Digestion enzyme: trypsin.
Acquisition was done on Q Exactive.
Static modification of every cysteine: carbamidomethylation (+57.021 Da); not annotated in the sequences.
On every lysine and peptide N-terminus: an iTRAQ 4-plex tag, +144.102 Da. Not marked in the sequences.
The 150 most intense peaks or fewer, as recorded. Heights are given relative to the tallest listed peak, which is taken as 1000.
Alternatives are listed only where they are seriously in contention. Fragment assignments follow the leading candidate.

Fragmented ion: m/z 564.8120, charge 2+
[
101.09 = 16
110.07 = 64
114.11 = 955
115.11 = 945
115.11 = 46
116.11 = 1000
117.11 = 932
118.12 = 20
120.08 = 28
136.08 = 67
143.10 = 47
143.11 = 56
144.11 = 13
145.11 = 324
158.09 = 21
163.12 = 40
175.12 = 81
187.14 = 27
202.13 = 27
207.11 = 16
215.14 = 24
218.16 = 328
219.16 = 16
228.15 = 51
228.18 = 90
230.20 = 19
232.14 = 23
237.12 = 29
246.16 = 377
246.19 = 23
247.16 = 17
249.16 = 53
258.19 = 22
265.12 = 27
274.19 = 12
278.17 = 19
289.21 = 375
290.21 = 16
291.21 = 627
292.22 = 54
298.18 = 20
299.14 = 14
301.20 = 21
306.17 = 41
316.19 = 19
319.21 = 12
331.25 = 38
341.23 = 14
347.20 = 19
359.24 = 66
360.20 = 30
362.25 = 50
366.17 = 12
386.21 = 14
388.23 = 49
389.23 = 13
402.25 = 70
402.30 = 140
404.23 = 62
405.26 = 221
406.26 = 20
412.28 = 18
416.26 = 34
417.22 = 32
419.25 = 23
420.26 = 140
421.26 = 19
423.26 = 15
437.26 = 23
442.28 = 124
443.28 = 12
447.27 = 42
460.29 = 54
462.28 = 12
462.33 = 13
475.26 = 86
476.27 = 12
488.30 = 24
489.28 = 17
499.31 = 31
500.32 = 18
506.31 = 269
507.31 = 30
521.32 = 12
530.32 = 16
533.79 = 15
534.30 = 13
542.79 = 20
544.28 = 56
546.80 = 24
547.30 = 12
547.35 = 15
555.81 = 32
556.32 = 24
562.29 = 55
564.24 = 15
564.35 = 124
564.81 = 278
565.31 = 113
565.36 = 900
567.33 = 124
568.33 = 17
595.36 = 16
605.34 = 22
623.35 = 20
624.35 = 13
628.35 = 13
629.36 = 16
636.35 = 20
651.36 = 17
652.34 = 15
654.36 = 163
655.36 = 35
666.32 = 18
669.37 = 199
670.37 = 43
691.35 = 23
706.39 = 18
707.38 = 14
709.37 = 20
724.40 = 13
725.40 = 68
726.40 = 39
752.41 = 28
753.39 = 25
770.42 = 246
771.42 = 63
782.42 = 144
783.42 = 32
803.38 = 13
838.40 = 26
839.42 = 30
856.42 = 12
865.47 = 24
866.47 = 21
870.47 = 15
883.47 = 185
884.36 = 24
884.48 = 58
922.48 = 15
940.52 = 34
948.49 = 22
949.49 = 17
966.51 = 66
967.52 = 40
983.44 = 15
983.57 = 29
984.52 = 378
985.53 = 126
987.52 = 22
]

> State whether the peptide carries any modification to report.
The answer is no.

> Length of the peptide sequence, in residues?
Peptide length = 8 residues.

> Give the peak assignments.
y1 +K: 291.21
y2 +E: 420.26
y3 +F: 567.33
y4 +S: 654.36
y5 +A: 725.40
y6 +G: 782.42
y7 +T: 883.47
b1 +T: 246.16
b2 +T: 347.20
b3 +G: 404.23
b4 +A: 475.26
b5 +S: 562.29
b6 +F: 709.37
b7 +E: 838.40
y1-NH3: 274.19
y2-H2O: 402.25
y4-H2O: 636.35
y5-H2O: 707.38
b3-H2O: 386.21
b5-H2O: 544.28
b6-H2O: 691.35
a1: 218.16
a2: 319.21
a4: 447.27
a5: 534.30
precursor-H2O 2+: 555.81
precursor 2+: 564.81
imm F: 120.08
cleaved tag: 145.11
reporter ion: 114.11
reporter ion: 115.11
reporter ion: 115.11
reporter ion: 116.11
reporter ion: 117.11
reporter ion M+1: 118.12
a1 M+1: 219.16
b1 M+1: 247.16
y1 M+1: 292.22
y2 M+1: 421.26
b4 M+1: 476.27
precursor-H2O 2+ M+1: 556.32
precursor 2+ M+1: 565.31
y3 M+1: 568.33
y4 M+1: 655.36
y5 M+1: 726.40
y6 M+1: 783.42
y7 M+1: 884.48

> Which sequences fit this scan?
* TTGASFEK, 0.99

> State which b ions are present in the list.
b1, b2, b3, b4, b5, b6 and b7.